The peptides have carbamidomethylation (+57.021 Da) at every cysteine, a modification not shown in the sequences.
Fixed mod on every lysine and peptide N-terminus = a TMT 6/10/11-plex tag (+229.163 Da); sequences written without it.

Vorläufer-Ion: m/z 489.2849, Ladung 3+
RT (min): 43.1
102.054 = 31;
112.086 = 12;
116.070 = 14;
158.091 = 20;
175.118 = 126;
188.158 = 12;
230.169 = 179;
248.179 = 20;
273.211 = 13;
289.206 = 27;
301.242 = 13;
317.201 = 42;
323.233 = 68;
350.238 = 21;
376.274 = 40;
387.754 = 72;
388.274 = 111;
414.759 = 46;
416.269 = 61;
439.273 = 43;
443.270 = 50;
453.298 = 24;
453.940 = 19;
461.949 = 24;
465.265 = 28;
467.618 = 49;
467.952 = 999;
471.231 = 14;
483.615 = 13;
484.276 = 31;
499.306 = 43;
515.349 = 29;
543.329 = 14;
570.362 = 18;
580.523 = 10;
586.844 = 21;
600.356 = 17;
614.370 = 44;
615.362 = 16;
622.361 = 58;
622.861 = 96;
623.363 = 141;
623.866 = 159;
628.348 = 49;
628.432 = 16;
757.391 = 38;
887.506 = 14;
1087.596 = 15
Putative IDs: {"SVM[+15.9949]EELKR": "firm"}
Monoisotopic mass: 1464.8376 Da; Bond coverage: 5 of 7; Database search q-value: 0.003; Precursor neutral mass: 1464.833 Da; Residues the ladder does not order: M3-E4, L6-K7
Matched peaks:
175.12	y1
323.23	y3++
387.75	y4++
317.20	b1
416.27	b2
158.09	y1-NH3
515.35	y2-NH3
628.43	y3-NH3
443.27	y5-H2O++
499.31	b3-CH4SO
628.35	b4-CH4SO
757.39	b5-CH4SO
289.21	a1
388.27	a2
467.95	precursor-CH4SO+++
483.62	precursor-NH3+++
102.05	imm. E
112.09	imm. R-NH3
230.17	whole tag

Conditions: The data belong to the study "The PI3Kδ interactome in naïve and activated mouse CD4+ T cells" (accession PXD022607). Material from Mus musculus was analysed. Sample conditions: material: CD4+ T cell blasts; extract: streptavidin affinity purification; mixed: p110δ-AviTag vs control pull-down, unstimulated vs TCR-stimulated. Protein digestion was performed with trypsin. Which instrument and fragmentation? Q Exactive Plus and HCD.